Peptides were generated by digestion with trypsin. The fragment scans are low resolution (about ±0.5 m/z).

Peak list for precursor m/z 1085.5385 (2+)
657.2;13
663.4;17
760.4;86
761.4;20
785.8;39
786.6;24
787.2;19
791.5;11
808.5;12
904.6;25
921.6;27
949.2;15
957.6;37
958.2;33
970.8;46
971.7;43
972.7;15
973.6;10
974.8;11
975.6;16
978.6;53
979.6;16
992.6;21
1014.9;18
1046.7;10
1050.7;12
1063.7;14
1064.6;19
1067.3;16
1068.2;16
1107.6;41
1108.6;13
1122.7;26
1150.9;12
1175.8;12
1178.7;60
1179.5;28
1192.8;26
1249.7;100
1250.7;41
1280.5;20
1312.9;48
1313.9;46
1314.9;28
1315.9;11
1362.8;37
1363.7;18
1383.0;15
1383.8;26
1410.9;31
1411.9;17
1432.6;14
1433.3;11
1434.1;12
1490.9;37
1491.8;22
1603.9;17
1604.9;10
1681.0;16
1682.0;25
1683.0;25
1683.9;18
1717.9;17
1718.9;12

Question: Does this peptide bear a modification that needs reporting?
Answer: Yes, it bears dioxidation on W13.

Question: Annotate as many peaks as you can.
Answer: y5 at 663.4; y6 at 760.4; y6 13C at 761.4; b8-NH3 at 791.5; b8 at 808.5; b9-NH3 at 904.6; b9 at 921.6; y16 2+ at 957.6; b10-NH3 at 975.6; y7 at 978.6; y7 13C at 979.6; b10 at 992.6; b11-NH3 at 1046.7; b11 at 1063.7; y8 at 1107.6; y8 13C at 1108.6; y9 at 1178.7; y9 13C at 1179.5; b12 at 1192.8; y10 at 1249.7; y10 13C at 1250.7; y11 at 1362.8; y11 13C at 1363.7; b13 at 1410.9; b13 13C at 1411.9; y12 at 1490.9; y12 13C at 1491.8; y13 at 1603.9; y13 13C at 1604.9; y14 at 1717.9; y14 13C at 1718.9

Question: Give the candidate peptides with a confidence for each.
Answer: AANPVNLQIAAEW(+31.99)PSWQSR (highly likely)

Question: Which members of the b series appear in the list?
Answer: b8, b9, b10, b11, b12 and b13.

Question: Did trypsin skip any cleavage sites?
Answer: There are none.